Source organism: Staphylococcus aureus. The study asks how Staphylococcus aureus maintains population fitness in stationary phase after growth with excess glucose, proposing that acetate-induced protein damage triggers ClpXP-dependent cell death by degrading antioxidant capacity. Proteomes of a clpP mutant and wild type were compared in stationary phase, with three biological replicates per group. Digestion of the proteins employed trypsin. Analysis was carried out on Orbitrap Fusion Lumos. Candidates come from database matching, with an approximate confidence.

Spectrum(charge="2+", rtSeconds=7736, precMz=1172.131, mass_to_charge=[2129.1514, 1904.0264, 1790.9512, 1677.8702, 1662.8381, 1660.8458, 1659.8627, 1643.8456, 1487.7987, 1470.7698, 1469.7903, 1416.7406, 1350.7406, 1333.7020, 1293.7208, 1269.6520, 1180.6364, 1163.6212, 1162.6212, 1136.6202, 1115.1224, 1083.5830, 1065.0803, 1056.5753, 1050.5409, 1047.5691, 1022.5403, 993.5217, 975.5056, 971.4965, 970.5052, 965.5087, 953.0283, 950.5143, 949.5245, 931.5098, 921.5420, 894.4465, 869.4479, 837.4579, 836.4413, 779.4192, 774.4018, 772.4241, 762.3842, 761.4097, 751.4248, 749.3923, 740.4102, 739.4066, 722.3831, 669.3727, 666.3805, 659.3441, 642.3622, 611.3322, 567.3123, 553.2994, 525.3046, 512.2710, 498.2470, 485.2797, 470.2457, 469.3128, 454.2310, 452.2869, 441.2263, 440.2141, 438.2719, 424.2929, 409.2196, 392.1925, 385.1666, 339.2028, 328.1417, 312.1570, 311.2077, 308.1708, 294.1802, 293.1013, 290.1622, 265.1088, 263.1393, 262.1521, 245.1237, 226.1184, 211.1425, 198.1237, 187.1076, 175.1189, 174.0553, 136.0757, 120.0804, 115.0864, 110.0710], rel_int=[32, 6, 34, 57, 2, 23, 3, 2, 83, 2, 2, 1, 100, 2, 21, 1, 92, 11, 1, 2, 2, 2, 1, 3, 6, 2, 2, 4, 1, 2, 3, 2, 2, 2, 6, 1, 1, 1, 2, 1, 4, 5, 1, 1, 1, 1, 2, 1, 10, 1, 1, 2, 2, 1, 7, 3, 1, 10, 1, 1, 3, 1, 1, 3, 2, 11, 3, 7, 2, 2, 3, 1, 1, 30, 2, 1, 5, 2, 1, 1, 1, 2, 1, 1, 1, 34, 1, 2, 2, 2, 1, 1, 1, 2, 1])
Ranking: {"DVPQIIW[Trp->Kynurenin]HGLPLTEAFLFSR": 0.90}
Share of listed intensity explained: 89%
Protein's organism: Staphylococcus aureus
Stretches of unproven order: D1-V2, F16-L17
What each peak is:
mz,ion
175.12,y1
262.15,y2
409.22,y3
669.37,y5
740.41,y6
869.45,y7
970.51,y8
1083.58,y9
1180.64,y10
1293.72,y11
1350.74,y12
1487.80,y13
1677.87,y14
1790.95,y15
1904.03,y16
2129.15,y18
1065.08,y18²⁺
312.16,b3
440.21,b4
553.30,b5
666.38,b6
993.52,b8
1050.54,b9
1163.62,b10
245.12,y2-NH3
392.19,y3-NH3
1162.62,y10-H2O
1333.70,y12-NH3
1469.79,y13-H2O
1470.77,y13-NH3
1659.86,y14-H2O
1660.85,y14-NH3
1056.58,y18-NH3²⁺
975.51,b8-H2O
187.11,a2
525.30,a5
1022.54,a9
198.12,internal PQ-CO
211.14,internal LP
226.12,internal PQ
308.17,internal HGL
328.14,internal W[Trp->Kynurenin]H
339.20,internal PQI
438.27,internal VPQI
441.23,internal IW[Trp->Kynurenin]H
452.29,internal PQII
498.25,internal IW[Trp->Kynurenin]HG
512.27,internal PLTEA
642.36,internal PQIIW[Trp->Kynurenin]
659.34,internal PLTEAF
779.42,internal PQIIW[Trp->Kynurenin]H
110.07,Imm-H
120.08,Imm-F